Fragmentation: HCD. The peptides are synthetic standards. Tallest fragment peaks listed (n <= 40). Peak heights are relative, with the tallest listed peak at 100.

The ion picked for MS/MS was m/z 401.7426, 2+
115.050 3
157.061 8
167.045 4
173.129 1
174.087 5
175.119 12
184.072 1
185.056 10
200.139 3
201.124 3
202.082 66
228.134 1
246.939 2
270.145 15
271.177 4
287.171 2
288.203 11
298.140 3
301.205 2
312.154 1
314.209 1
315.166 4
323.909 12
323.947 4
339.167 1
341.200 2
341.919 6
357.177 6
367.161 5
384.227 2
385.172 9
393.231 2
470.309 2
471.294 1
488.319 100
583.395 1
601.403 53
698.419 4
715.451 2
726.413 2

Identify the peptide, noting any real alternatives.
SNISILR
P(correct): 0.99

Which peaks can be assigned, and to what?
- 173.13: int(IS-CO)
- 174.09: a2
- 175.12: y1
- 184.07: b2-H2O
- 185.06: b2-NH3
- 200.14: int(NI-CO)
- 201.12: int(IS)
- 202.08: b2
- 228.13: int(NI)
- 271.18: y2-NH3
- 287.17: a3
- 288.20: y2
- 298.14: b3-NH3
- 301.21: y5(2+)
- 314.21: int(ISI)
- 315.17: b3
- 385.17: b4-NH3
- 393.23: precursor-NH3(2+)
- 470.31: y4-H2O
- 471.29: y4-NH3
- 488.32: y4
- 583.40: y5-H2O
- 601.40: y5
- 698.42: y6-NH3
- 715.45: y6

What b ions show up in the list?
b2 and b3.

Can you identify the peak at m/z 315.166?
m/z 315.166 represents b3, namely the first 3 residues (SNI), charge 1+.

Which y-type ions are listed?
y1, y2, y4, y5 and y6.